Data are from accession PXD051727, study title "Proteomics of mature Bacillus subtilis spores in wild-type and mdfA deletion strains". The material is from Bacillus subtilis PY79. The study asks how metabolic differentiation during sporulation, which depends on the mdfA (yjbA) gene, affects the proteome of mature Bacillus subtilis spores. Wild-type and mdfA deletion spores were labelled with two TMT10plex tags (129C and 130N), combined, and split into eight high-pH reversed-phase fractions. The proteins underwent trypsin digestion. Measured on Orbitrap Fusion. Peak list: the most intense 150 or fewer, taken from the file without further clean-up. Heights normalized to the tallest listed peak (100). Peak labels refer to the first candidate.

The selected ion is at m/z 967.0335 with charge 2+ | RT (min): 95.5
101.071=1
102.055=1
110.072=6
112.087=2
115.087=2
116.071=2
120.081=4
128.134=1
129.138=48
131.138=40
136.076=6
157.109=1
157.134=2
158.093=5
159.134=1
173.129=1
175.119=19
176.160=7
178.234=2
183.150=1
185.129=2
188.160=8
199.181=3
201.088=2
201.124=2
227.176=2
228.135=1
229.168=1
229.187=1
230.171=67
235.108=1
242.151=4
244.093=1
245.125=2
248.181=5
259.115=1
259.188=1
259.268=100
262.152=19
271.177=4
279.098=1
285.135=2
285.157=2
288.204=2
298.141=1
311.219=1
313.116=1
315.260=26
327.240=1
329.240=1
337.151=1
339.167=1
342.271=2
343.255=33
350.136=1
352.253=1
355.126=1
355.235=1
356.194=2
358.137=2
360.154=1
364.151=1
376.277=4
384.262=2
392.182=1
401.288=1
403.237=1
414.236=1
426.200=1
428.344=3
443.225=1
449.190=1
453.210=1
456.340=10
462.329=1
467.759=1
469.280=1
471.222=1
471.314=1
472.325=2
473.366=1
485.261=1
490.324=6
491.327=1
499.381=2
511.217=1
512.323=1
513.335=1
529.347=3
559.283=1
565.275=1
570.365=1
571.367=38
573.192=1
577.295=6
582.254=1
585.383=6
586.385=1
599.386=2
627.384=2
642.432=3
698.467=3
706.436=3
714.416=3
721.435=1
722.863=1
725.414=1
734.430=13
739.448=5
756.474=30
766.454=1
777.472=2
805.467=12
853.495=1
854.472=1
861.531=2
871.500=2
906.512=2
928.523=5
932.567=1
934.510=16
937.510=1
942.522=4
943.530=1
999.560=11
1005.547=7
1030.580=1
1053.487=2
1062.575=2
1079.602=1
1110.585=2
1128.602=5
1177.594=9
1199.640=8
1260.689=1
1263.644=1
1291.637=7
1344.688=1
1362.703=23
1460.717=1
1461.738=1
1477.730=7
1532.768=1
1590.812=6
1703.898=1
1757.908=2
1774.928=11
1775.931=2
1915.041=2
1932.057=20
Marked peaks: 175.119 is y_1, 288.204 is y_2, 401.288 is y_3, 472.325 is y_4, 529.347 is y_5, 642.432 is y_6, 756.474 is y_7, 871.500 is y_8, 928.523 is y_9, 999.560 is y_10, 1128.602 is y_11, 1199.640 is y_12, 1362.703 is y_13, 1477.730 is y_14, 1590.812 is y_15, 343.255 is b_1, 456.340 is b_2, 571.367 is b_3, 734.430 is b_4, 805.467 is b_5, 934.510 is b_6, 1005.547 is b_7, 1062.575 is b_8, 1177.594 is b_9, 1291.637 is b_10, 1461.738 is b_12, 1532.768 is b_13, 157.109 is y_1-H2O, 158.093 is y_1-NH3, 271.177 is y_2-NH3, 384.262 is y_3-NH3, 512.323 is y_5-NH3, 739.448 is y_7-NH3, 853.495 is y_8-H2O, 854.472 is y_8-NH3, 1110.585 is y_11-H2O, 1344.688 is y_13-H2O, 1460.717 is y_14-NH3, 315.260 is a_1, 428.344 is a_2, 706.436 is a_4, 777.472 is a_5, 906.512 is a_6, 1263.644 is a_10, 157.134 is internal AL-CO, 185.129 is internal AL, 199.181 is internal LL-CO, 201.088 is internal AE, 227.176 is internal LL, 228.135 is internal NI, 235.108 is internal YA, 242.151 is internal IGA, 244.093 is internal AGD, 279.098 is internal DY, 285.157 is internal NIG, 350.136 is internal DYA, 355.235 is internal IGAL, 356.194 is internal NIGA, 358.137 is internal AGDN, 364.151 is internal YAE, 392.182 is internal LDY, 102.055 is immonium E, 112.087 is immonium R-NH3, 136.076 is immonium Y, 230.171 is cleaved tag, 128.134 is tag reporter, 129.138 is tag reporter, 131.138 is tag reporter
Proposed peptide: (tmt)-LLDYAEAGDNIGALLR
Posterior probability: 0.99
Elemental formula: C83[13C]4H142N21[15N]O27; Monoisotopic mass: 1932.0519 Da; Mass error: +0.3 ppm; Matched intensity: 65%; Cleavages seen: 15 of 15; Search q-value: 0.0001; Species: Bacillus subtilis; Precursor neutral mass: 1932.052 Da